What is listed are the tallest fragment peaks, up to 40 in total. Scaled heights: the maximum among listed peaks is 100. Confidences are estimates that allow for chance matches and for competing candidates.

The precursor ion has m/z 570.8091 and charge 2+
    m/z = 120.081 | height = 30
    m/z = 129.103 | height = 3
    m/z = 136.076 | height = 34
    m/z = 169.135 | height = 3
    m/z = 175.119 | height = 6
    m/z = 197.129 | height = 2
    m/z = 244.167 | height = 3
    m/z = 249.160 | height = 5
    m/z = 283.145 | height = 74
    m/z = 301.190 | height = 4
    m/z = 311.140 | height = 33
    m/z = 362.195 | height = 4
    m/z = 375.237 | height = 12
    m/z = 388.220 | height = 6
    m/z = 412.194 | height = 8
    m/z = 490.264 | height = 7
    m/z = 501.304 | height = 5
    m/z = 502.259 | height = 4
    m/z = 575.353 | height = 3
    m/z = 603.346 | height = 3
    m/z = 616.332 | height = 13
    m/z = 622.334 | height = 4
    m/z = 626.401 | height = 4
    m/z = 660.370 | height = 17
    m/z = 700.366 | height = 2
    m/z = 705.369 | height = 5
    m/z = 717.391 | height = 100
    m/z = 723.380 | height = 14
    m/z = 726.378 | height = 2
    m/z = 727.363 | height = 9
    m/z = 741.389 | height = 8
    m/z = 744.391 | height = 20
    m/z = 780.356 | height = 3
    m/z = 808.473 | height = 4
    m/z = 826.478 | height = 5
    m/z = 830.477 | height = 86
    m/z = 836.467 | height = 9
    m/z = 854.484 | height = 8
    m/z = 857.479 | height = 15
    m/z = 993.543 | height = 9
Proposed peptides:
1. FYIGGIDSIR 99%
Elemental formula: C53H81N13O15; Precursor mass error: +5.4 ppm; Matched intensity: 71%; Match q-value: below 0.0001; Protein: Outer membrane protein assembly factor BamA (bamA, Q729H8); Location: 672-681; Precursor neutral mass: 1139.604 Da
Fragment matches:
* 717.39 = y7
* 830.48 = y8
* 283.15 = a2
* 136.08 = imm. Y
* 311.14 = b2
* 120.08 = imm. F
* 660.37 = y6
* 375.24 = y3
* 993.54 = y9
* 490.26 = y4
* 175.12 = y1
* 603.35 = y5
* 700.37 = y7-17
Probably mixed in: ESGRPLTILQDLSGPK [z=3] - y2 244.17, y3 301.19, y4 388.22, y5 501.30, y6 616.33, b7 741.39, y7 744.39, y8 857.48

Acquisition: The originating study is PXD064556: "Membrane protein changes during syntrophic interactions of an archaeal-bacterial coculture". Species listed for the study: Nitratidesulfovibrio vulgaris str. Hildenborough and Methanococcus maripaludis S2. Conditions of this sample: material: whole cells; medium: CCMA medium, anaerobic, 37 °C; time: stationary phase. Proteolytic enzyme: trypsin. Fragmentation was carried out by HCD, with Orbitrap Exploris 480 as the instrument.